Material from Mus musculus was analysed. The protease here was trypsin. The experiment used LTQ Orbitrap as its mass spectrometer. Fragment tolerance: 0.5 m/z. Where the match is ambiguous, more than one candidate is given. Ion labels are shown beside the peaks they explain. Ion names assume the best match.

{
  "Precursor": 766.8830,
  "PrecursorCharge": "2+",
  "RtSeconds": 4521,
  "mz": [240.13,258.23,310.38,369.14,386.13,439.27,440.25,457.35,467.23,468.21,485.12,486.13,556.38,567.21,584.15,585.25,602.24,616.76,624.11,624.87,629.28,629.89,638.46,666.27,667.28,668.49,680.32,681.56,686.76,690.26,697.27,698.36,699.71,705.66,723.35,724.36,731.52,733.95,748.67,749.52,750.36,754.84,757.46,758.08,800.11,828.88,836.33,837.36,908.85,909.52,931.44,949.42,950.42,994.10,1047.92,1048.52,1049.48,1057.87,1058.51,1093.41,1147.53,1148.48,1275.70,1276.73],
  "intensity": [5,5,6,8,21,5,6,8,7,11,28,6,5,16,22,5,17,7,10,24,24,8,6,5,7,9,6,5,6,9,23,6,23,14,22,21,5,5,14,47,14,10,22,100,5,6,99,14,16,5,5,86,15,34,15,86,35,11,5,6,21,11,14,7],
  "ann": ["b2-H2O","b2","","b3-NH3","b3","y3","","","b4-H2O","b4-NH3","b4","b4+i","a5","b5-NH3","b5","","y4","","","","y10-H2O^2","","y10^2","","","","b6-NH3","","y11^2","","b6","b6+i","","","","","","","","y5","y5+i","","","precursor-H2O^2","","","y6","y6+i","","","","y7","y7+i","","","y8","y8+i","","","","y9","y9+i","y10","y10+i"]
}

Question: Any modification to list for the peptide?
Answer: Yes. On the peptide: carbamidomethylation on C1 and a heavy SILAC label on R12.

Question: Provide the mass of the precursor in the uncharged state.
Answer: The neutral mass is 1531.751 Da, from (m/z − 1.00728) × 2.

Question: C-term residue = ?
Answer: Arginine, written R.

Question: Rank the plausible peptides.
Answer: C(cam)PQVVISFYEER(+6)
Conf.: firm

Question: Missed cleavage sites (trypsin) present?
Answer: None present.

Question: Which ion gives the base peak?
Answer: At m/z 758.08: precursor-H2O^2, corresponding to the whole peptide after loss of water.

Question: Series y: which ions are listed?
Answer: y3, y4, y5, y6, y7, y8, y9, y10 and y11.